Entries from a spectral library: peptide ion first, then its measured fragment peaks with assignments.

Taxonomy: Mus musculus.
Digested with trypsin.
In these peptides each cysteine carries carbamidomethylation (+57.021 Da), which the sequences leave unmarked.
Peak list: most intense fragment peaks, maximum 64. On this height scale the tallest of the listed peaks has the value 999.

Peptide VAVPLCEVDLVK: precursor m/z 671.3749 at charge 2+
| 101.07 | 101 |
| 110.07 | 107 |
| 120.08 | 743 |
| 129.10 | 515 | <y1-H2O>
| 130.09 | 192 | <y1-NH3>
| 136.08 | 221 |
| 143.12 | 315 | <a2>
| 147.11 | 363 | <y1>
| 153.07 | 71 |
| 157.13 | 72 |
| 159.09 | 93 |
| 169.13 | 76 |
| 171.11 | 999 | <b2>
| 175.12 | 140 |
| 183.15 | 364 |
| 197.13 | 88 |
| 198.09 | 597 |
| 211.14 | 189 |
| 215.14 | 91 |
| 216.10 | 302 |
| 225.16 | 170 |
| 226.08 | 120 |
| 226.12 | 68 |
| 244.09 | 195 |
| 256.09 | 69 |
| 260.20 | 77 |
| 261.16 | 111 |
| 270.18 | 106 | <b3>
| 301.19 | 91 |
| 311.17 | 91 |
| 347.10 | 73 |
| 359.27 | 127 | <y3>
| 371.17 | 111 | <PLC internal>
| 391.16 | 85 |
| 474.29 | 81 | <y4>
| 495.29 | 87 |
| 497.81 | 100 |
| 500.22 | 114 | <PLCE internal>
| 536.79 | 858 | <y9++>
| 573.37 | 75 | <y5>
| 586.32 | 85 | <y10++>
| 594.37 | 72 |
| 599.28 | 127 |
| 662.32 | 126 |
| 662.81 | 102 |
| 688.41 | 107 |
| 702.41 | 105 | <y6>
| 714.31 | 251 | <PLCEVD internal>
| 803.43 | 176 |
| 825.46 | 105 |
| 827.39 | 151 |
| 853.55 | 181 |
| 854.55 | 391 |
| 862.43 | 471 | <y7>
| 900.46 | 70 |
| 926.46 | 125 |
| 950.52 | 87 |
| 955.60 | 80 |
| 975.52 | 252 | <y8>
| 994.62 | 119 |
| 995.58 | 115 |
| 1011.63 | 78 |
| 1012.62 | 280 |
| 1072.57 | 880 | <y9>
How sure: very strong, 99%

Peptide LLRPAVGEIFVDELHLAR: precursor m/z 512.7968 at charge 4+
| 102.06 | 144 | <imm. E>
| 104.05 | 35 |
| 110.07 | 95 | <imm. H>
| 120.08 | 999 | <imm. F>
| 129.10 | 83 |
| 136.08 | 93 |
| 141.07 | 47 |
| 147.11 | 37 |
| 159.08 | 52 | <GE-CO internal>
| 169.10 | 53 | <PA internal>
| 173.13 | 134 |
| 175.12 | 151 | <y1>
| 187.07 | 128 | <GE internal>
| 197.13 | 46 |
| 199.18 | 68 | <a2>
| 215.10 | 61 | <VD internal>
| 215.14 | 67 | <EI-CO internal>
| 219.15 | 395 | <FV-CO internal>
| 233.16 | 155 | <IF-CO internal>
| 243.13 | 49 | <EI internal>
| 245.08 | 72 | <DE internal>
| 246.16 | 134 | <y2>
| 247.14 | 99 | <FV internal>
| 248.65 | 87 | <y4++>
| 251.15 | 48 | <LH internal>
| 261.16 | 72 | <IF internal>
| 262.19 | 52 |
| 267.12 | 35 |
| 276.19 | 40 | <b5++>
| 300.16 | 67 | <GEI internal>
| 301.19 | 69 |
| 305.20 | 46 | <y5++>
| 311.72 | 75 |
| 344.15 | 59 | <VDE internal>
| 354.23 | 35 | <b7++>
| 359.24 | 180 | <y3>
| 360.71 | 48 | <y6-H2O++>
| 362.17 | 62 | <FVD internal>
| 369.72 | 64 | <y6++>
| 383.28 | 113 | <b3>
| 427.23 | 267 | <y7++>
| 476.76 | 267 | <y8++>
| 496.30 | 396 | <y4>
| 523.37 | 118 | <a5>
| 550.30 | 253 | <y9++>
| 551.37 | 359 | <b5>
| 562.83 | 62 |
| 606.84 | 54 | <y10++>
| 609.39 | 174 | <y5>
| 612.37 | 38 |
| 622.44 | 166 | <a6>
| 650.44 | 191 | <b6>
| 679.46 | 45 | <a7>
| 707.46 | 270 | <b7>
| 723.41 | 62 |
| 738.43 | 220 | <y6>
| 803.46 | 37 |
| 808.50 | 205 | <a8>
| 836.50 | 707 | <b8>
| 853.45 | 719 | <y7>
| 921.60 | 34 |
| 949.57 | 83 |
| 952.52 | 217 | <y8>
| 1099.58 | 121 | <y9>
How sure: very strong, 99%

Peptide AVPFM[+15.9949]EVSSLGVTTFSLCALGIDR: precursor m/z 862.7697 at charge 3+
| 101.07 | 68 |
| 120.08 | 680 | <imm. F>
| 129.10 | 187 | <GV-CO internal>
| 133.04 | 73 | <imm. C(cam)>
| 136.08 | 163 |
| 143.12 | 235 | <a2>
| 157.10 | 58 | <GV internal>
| 171.11 | 160 | <b2>
| 173.13 | 85 | <SL-CO internal>
| 175.12 | 458 | <y1>
| 185.09 | 129 | <TT-H2O internal>
| 200.14 | 63 |
| 201.12 | 84 | <SL internal>
| 203.10 | 70 | <TT internal>
| 217.13 | 86 | <PF-CO internal>
| 221.13 | 95 | <TF-CO internal>
| 240.13 | 92 | <SLG-H2O internal>
| 245.13 | 99 | <PF internal>
| 249.12 | 67 | <TF internal>
| 258.14 | 63 | <SLG internal>
| 273.12 | 72 | <y2-NH3>
| 290.15 | 292 | <y2>
| 318.14 | 86 |
| 376.15 | 63 | <M[+15.9949]EV internal>
| 392.16 | 202 | <PFM[+15.9949] internal>
| 403.23 | 131 | <y3>
| 460.25 | 933 | <y4>
| 482.73 | 140 |
| 521.21 | 265 | <PFM[+15.9949]E internal>
| 532.26 | 79 |
| 548.29 | 60 |
| 573.34 | 364 | <y5>
| 573.78 | 78 |
| 582.79 | 90 |
| 592.28 | 101 |
| 615.30 | 160 |
| 620.28 | 399 | <PFM[+15.9949]EV internal>
| 624.30 | 251 |
| 644.37 | 410 | <y6>
| 691.31 | 83 | <b6>
| 707.31 | 171 | <PFM[+15.9949]EVS internal>
| 790.38 | 122 | <b7>
| 794.34 | 98 |
| 804.40 | 999 | <y7>
| 849.45 | 63 |
| 889.39 | 95 |
| 900.45 | 57 | <b9-CH4SO>
| 907.43 | 80 |
| 917.49 | 487 | <y8>
| 928.42 | 67 |
| 936.19 | 57 |
| 946.43 | 122 | <b9-H2O>
| 964.44 | 299 | <b9>
| 1004.52 | 939 | <y9>
| 1035.49 | 59 |
| 1063.51 | 150 |
| 1077.53 | 63 | <b10>
| 1134.55 | 184 | <b11>
| 1135.57 | 103 |
| 1151.59 | 568 | <y10>
| 1234.61 | 69 |
| 1252.64 | 301 | <y11>
| 1353.67 | 270 | <y12>
| 1509.76 | 57 |
How sure: very strong, 99%

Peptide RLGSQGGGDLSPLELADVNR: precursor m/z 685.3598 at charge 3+
| 101.07 | 72 | <imm. Q>
| 102.06 | 82 | <imm. E>
| 110.07 | 103 |
| 120.08 | 160 |
| 129.10 | 221 |
| 136.08 | 132 |
| 147.11 | 101 |
| 159.09 | 75 |
| 175.12 | 281 | <y1>
| 183.15 | 522 | <PL-CO internal>
| 185.09 | 53 | <SP internal>
| 187.14 | 70 |
| 197.13 | 56 |
| 199.18 | 253 |
| 201.12 | 71 | <LS internal>
| 211.14 | 371 | <PL internal>
| 215.14 | 147 | <LE-CO internal>
| 227.18 | 173 |
| 243.13 | 75 | <LE internal>
| 272.13 | 54 | <y2-NH3>
| 287.10 | 53 | <GGGD internal>
| 289.16 | 91 | <y2>
| 339.16 | 59 |
| 340.19 | 326 | <PLE internal>
| 341.18 | 55 |
| 388.23 | 384 | <y3>
| 414.70 | 89 | <b9++>
| 453.27 | 52 |
| 503.26 | 351 | <y4>
| 505.76 | 123 | <b11-H2O++>
| 506.72 | 55 |
| 512.20 | 61 |
| 513.78 | 294 | <y9++>
| 514.76 | 123 | <b11++>
| 540.29 | 52 |
| 542.31 | 109 | <b5>
| 554.28 | 77 | <b12-H2O++>
| 557.28 | 62 |
| 563.28 | 167 | <b12++>
| 574.29 | 641 | <y5>
| 599.32 | 64 | <b6>
| 639.34 | 53 | <PLELAD internal>
| 687.38 | 622 | <y6>
| 713.36 | 96 |
| 759.39 | 140 |
| 791.41 | 68 |
| 798.41 | 93 | <y7-H2O>
| 811.36 | 67 | <b9-NH3>
| 816.42 | 721 | <y7>
| 828.39 | 999 | <b9>
| 834.94 | 85 |
| 858.48 | 73 |
| 904.48 | 52 |
| 929.51 | 279 | <y8>
| 941.48 | 270 | <b10>
| 1000.52 | 227 | <a11>
| 1010.50 | 297 | <b11-H2O>
| 1012.45 | 97 |
| 1026.56 | 771 | <y9>
| 1028.51 | 808 | <b11>
| 1030.47 | 93 |
| 1113.59 | 142 | <y10>
| 1127.56 | 57 |
| 1143.53 | 105 |
How sure: very strong, 99%